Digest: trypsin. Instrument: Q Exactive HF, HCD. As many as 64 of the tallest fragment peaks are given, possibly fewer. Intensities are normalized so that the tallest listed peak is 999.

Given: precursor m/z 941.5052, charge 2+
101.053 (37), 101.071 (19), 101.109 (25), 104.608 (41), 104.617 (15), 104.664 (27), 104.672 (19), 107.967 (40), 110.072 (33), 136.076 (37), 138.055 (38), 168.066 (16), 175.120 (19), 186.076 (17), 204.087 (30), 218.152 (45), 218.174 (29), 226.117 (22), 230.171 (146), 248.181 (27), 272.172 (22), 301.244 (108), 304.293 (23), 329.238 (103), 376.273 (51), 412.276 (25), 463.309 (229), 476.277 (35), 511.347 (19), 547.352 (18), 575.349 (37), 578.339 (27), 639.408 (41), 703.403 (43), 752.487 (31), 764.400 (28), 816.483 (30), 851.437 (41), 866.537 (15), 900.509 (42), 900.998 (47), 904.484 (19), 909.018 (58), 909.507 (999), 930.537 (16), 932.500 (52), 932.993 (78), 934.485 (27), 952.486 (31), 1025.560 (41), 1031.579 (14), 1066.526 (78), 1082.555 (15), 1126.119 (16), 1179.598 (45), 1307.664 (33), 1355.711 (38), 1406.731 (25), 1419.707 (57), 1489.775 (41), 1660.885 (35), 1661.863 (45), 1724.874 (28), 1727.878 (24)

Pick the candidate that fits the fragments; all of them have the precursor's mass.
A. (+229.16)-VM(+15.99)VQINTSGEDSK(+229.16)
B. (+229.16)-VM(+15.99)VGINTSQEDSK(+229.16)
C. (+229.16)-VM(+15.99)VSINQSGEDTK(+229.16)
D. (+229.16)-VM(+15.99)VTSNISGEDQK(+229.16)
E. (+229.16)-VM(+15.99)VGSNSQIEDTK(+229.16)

Answer: A
Matched b and y ion counts: 18 for A, 9 for B, 6 for C, 6 for D and 6 for E.

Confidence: 99%
Peak labels:
mz,ion
101.071,Imm-Q
230.171,intact tag
301.244,a1
329.238,b1
376.273,y1
412.276,b2-CH4SO
463.309,y2
476.277,b2
511.347,b3-CH4SO
547.352,a3
575.349,b3
578.339,y3
639.408,b4-CH4SO
703.403,b4
752.487,b5-CH4SO
764.400,y5
816.483,b5
851.437,y6
866.537,b6-CH4SO
909.507,precursor-CH4SO^2
930.537,b6
932.500,precursor-H2O^2
932.993,precursor-NH3^2
934.485,y7-H2O
952.486,y7
1031.579,b7
1066.526,y8
1179.598,y9
1307.664,y10
1355.711,b11-CH4SO
1406.731,y11
1419.707,b11
1489.775,y12-CH4SO